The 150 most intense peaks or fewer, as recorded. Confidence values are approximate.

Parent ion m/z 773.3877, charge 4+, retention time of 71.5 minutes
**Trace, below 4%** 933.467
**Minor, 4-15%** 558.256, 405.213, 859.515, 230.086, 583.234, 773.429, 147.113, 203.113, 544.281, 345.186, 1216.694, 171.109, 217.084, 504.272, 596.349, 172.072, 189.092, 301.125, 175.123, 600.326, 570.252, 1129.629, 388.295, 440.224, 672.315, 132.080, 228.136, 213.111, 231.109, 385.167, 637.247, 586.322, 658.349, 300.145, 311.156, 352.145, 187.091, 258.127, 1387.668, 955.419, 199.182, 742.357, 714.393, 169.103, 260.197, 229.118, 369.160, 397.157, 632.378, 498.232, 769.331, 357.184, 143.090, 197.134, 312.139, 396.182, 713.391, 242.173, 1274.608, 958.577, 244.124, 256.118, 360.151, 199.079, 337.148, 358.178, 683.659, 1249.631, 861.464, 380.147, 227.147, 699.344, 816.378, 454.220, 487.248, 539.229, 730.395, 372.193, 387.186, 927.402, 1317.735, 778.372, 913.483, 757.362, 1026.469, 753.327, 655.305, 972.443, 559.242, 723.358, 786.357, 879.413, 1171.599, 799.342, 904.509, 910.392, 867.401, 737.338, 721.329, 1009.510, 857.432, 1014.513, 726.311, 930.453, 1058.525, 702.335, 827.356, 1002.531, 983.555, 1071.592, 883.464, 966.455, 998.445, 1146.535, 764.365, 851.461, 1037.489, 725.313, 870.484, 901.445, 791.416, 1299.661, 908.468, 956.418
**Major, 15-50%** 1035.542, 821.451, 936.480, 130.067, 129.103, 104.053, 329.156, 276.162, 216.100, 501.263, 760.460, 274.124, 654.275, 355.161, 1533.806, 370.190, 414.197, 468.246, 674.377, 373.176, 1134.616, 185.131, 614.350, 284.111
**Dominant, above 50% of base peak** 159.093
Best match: AAMVQNGNWAWSQISETSGNVVKEDKIK - probable
Modifications: none | Formula: C134H212N38O44S | Theoretical neutral mass: 3089.5240 Da | Precursor error: -0.8 ppm | Intensity explained: 22% | Bonds covered: 13 of 27 | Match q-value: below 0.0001 | From protein: ABC-type transporter, periplasmic component (Cgl2461, Q8NMV3) | Organism: Corynebacterium glutamicum | Neutral mass: 3089.522 Da | Residues the ladder does not order: A1-M3, V4-G7, A10-I14, S15-E16, S18-N20, K23-D25
Peak assignments:
m/z 159.093: immonium W
m/z 129.103: y1-H2O
m/z 104.053: immonium M
m/z 760.460: y6
m/z 274.124: b3
m/z 1533.806: y14
m/z 614.350: y5-H2O
m/z 859.515: y7
m/z 147.113: y1
m/z 1216.694: y11
m/z 600.326: y11-NH3++
m/z 388.295: y3
m/z 672.315: b7
m/z 955.419: b9-NH3
m/z 260.197: y2
m/z 769.331: b8-NH3
m/z 958.577: y8
m/z 360.151: int TSGN
m/z 1317.735: y12
m/z 972.443: b9
m/z 786.357: b8
m/z 956.418: b9-NH3 M+1

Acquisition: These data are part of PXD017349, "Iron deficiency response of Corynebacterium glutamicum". The sample analysed here came from Corynebacterium glutamicum ATCC 13032. Experimental condition: strain: ATCC 13032; genotype: wild type; material: cells; medium: glucose minimal medium; time: late exponential phase; treatment: regular iron; dose: 36 µM iron. The digest was prepared with trypsin. The data come from TripleTOF 6600.